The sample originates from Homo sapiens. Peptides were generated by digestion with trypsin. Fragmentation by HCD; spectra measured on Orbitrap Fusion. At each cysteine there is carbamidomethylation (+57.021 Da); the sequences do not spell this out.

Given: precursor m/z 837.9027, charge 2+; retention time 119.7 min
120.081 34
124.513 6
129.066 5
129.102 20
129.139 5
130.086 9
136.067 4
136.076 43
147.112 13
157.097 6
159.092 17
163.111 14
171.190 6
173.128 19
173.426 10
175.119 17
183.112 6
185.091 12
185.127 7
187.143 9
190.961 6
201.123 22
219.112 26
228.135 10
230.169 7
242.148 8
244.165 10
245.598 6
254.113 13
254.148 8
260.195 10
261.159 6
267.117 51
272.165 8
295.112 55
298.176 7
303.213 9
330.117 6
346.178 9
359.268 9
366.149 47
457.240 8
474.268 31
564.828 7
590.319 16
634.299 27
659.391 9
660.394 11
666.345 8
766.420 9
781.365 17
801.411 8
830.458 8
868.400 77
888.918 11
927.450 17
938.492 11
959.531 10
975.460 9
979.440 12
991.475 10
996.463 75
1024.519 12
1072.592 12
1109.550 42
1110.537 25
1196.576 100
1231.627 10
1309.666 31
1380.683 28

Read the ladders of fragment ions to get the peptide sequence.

Precursor m/z 837.9027, charge 2+, neutral mass 1673.791 Da.

y series, C-terminal end first, starting from the mass of water plus a proton (19.018):
y1 175.119: +156.101 = R
y ion 474.268: +299.149 = possibly L/I + W (order not shown)
y ion 634.299: +160.031 = C(+57.02)
y ion 781.365: +147.066 = F
y ion 868.400: +87.035 = S
y ion 996.463: +128.063 = Q
y ion 1109.550: +113.087 = L/I
y ion 1196.576: +87.026 = S
y ion 1309.666: +113.090 = L/I
y ion 1380.683: +71.017 = A
What remains between the final y ion and the whole peptide (MH+)? 294.12 = possibly F + M(+15.99), or M + Y (order not shown)

b ladder as read from the N-terminus, with a proton (1.007) as the base:
b2 295.112: +294.105 = possibly F + M(+15.99), or M + Y (order not shown)
b3 366.149: +71.037 = A

Combined: (294.105 Da)ALSLQSFC(299.149 Da)R. These steps give only the mass of each gap. L is written for L/I.

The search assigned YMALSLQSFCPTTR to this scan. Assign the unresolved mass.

294.105 Da is YM, whose residues add up to 294.104.
299.149 Da is PTT, whose residues add up to 299.148.
Calculated mass 1673.791 Da; observed 1673.791 Da.

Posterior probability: 0.99
Labelled peaks:
y10	1196.576
y7	868.400
y8	996.463
b2	295.112
a2	267.117
b3	366.149
immonium Y	136.076
y9	1109.550
immonium F	120.081
y4	474.268
y11	1309.666
y12	1380.683
y5	634.299
internal LS	201.123
internal LS-28	173.128
y6	781.365
y1	175.119
y8-17	979.440
y4-17	457.240
internal AL	185.127
internal LS-18	183.112